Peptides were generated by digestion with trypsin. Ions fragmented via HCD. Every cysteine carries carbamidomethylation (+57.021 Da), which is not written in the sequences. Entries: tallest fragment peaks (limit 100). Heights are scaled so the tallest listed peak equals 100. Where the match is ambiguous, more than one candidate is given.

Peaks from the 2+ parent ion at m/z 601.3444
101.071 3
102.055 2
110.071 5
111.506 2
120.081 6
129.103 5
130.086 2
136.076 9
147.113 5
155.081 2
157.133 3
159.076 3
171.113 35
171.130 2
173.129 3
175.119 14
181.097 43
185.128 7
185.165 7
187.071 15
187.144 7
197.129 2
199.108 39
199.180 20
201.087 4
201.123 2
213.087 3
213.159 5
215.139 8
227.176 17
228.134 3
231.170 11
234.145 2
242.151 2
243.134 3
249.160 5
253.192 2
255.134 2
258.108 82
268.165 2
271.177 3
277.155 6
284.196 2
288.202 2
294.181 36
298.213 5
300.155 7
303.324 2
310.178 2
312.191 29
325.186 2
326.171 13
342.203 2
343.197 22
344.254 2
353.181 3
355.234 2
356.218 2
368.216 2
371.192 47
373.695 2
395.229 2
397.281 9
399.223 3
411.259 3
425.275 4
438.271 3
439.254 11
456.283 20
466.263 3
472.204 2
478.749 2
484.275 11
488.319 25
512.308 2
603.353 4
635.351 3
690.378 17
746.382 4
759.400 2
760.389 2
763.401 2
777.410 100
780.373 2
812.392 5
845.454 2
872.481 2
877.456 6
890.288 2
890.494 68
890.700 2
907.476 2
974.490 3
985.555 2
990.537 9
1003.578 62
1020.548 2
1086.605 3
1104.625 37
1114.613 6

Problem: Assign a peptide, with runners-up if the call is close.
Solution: PTLISSDSIIR 99%

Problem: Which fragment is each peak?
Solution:
y1	175.119
y2	288.202
y4	488.319
y6	690.378
y7	777.410
y8	890.494
y9	1003.578
y10	1104.625
b2	199.108
b3	312.191
b4	425.275
b5	512.308
y2-NH3	271.177
y7-H2O	759.400
y7-NH3	760.389
y8-H2O	872.481
b2-H2O	181.097
b3-H2O	294.181
a2	171.113
a3	284.196
a4	397.281
int IS-CO	173.129
int TL-CO	187.144
int TL-H2O	197.129
int LI-CO	199.180
int IS	201.123
int TL	215.139
int LI	227.176

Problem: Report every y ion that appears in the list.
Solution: y1, y2, y4, y6, y7, y8, y9 and y10.

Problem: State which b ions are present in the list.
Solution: b2, b3, b4 and b5.